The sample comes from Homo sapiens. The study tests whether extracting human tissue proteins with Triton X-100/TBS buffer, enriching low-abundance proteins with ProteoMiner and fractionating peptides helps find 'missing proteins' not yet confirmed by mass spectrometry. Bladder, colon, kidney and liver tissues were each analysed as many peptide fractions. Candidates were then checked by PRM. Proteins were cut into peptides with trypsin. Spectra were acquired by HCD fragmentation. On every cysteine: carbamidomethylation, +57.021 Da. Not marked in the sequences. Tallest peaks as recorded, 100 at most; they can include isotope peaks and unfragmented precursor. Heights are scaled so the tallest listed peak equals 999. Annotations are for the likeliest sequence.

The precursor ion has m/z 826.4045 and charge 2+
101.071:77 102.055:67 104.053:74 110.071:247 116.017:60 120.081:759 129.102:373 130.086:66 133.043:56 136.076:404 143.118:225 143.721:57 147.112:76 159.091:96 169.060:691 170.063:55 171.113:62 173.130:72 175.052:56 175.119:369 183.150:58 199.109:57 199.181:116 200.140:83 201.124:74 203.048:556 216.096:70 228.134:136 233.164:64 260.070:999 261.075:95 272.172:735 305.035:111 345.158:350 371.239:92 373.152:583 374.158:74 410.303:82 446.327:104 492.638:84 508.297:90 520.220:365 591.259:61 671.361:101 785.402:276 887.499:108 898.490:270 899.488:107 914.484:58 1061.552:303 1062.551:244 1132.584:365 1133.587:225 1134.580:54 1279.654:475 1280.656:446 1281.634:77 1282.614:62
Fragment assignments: 175.12 -> y1 +R, 272.17 -> y2 +P, 371.24 -> y3 +V, 508.30 -> y4 +H, 671.36 -> y5 +Y, 785.40 -> y6 +N, 898.49 -> y7 +L, 1061.55 -> y8 +Y, 1132.58 -> y9 +A, 1279.65 -> y10 +F, 203.05 -> b1 +(ac)-C, 260.07 -> b2 +G, 373.15 -> b3 +I, 520.22 -> b4 +F, 591.26 -> b5 +A, 175.05 -> a1, 345.16 -> a3, 143.12 -> internal-GI-CO, 171.11 -> internal-GI, 200.14 -> internal-LN-CO, 228.13 -> internal-LN, 110.07 -> immonium H, 120.08 -> immonium F, 133.04 -> immonium C(cam), 136.08 -> immonium Y, 261.08 -> b2 isotope, 374.16 -> b3 isotope, 899.49 -> y7 isotope, 1062.55 -> y8 isotope, 1133.59 -> y9 isotope, 1134.58 -> y9 2nd isotope, 1280.66 -> y10 isotope
Likeliest peptide: (ac)-CGIFAYLNYHVPR
Confidence: 99%
Modifications: acetylation on the N-terminus | Mass error: -2.0 ppm | Intensity explained: 76% | Species: Homo sapiens | Neutral mass: 1650.794 Da | Order not shown by the fragments: none